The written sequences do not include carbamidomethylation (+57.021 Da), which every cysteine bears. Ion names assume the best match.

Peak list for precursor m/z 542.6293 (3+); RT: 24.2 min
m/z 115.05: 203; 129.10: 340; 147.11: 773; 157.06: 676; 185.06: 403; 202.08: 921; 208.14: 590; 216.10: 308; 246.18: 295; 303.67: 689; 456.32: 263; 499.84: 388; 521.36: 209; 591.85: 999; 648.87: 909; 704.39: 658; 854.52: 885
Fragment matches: 129.10 [y1-H2O] | 147.11 [y1] | 185.06 [b2-NH3] | 202.08 [b2] | 216.10 [int NT] | 246.18 [y2] | 456.32 [y4] | 591.85 [y10 2+] | 648.87 [y11 2+] | 704.39 [y12-NH3 2+] | 854.52 [y7]
Ranked matches:
  SNQNTNINQRPIVK (very strong, 99%)
Modified residues: none | Theoretical neutral mass: 1624.8645 Da | Precursor mass error: +1.0 ppm | Explained intensity: 71% | Bonds covered: 7 of 13 | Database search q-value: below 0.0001 | Residues whose order the peaks leave open: S1-N2, T5-I7, N8-R10, P11-I12

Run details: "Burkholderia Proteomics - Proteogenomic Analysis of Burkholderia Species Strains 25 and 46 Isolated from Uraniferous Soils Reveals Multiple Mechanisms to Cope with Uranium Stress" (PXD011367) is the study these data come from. Taxon: Burkholderia sp. H5.7(2011). Recorded for this sample: strain: SRS-46; genome: SAMN08567954; material: cells; treatment: uranyl nitrate; dose: 1000 µM uranium; time: 1 day; medium: 4 M medium with 0.04% yeast extract. Proteins were subjected to digestion with trypsin. Data were collected on Q Exactive.